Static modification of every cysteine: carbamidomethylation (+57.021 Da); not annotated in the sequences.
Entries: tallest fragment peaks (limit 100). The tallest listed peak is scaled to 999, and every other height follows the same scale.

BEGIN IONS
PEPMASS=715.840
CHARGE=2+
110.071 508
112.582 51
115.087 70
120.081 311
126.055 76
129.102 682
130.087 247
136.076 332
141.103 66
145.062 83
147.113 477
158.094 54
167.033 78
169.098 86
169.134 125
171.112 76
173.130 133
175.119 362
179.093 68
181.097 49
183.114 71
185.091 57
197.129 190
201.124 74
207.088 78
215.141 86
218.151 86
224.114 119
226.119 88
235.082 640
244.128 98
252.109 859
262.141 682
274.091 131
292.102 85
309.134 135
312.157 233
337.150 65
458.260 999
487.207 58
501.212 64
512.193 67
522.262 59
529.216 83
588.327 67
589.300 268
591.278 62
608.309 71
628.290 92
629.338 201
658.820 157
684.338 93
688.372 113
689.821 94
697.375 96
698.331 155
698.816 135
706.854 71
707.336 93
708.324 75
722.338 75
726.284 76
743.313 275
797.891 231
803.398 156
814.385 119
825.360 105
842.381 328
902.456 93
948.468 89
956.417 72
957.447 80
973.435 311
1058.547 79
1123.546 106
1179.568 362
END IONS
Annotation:
- imm H, 110.07
- y(1)-H2O+, 129.10
- y(1)-NH3+, 130.09
- imm Y, 136.08
- y(1)+, 147.11
- int. PV-CO, 169.13
- int. PV, 197.13
- a(2)+, 224.11
- b(2)-NH3+, 235.08
- y(2)-H2O+, 244.13
- b(2)+, 252.11
- y(2)+, 262.14
- b(3)-NH3+, 292.10
- b(3)+, 309.13
- int. PVD, 312.16
- y(4)+, 458.26
- b(5)-NH3+, 512.19
- b(5)+, 529.22
- y(5)+, 589.30
- b(6)+, 628.29
- y(12)++, 658.82
- y(6)+, 688.37
- parent-NH3++, 707.34
- b(7)-NH3+, 726.28
- b(7)+, 743.31
- y(7)+, 803.40
- a(8)+, 814.39
- b(8)-NH3+, 825.36
- b(8)+, 842.38
- y(11)+, 1179.57
Peptide candidates:
#1 NHGGYVDVMPVDK, 99%
PTMs: none
Chemical formula: C62H95N17O20S
Matched intensity: 65%
Bond coverage: 10 of 12
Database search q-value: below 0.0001
Measured neutral mass: 1429.665 Da

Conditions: The biological material was derived from Homo sapiens. Sample details: material: integrin adhesion complexes from keratinocytes; time: 72 h culture; extract: DTBP-crosslinked integrin adhesion complex isolation, in-gel trypsin digestion. Proteins were proteolysed with trypsin. Measurements were performed with Q Exactive HF as the instrument.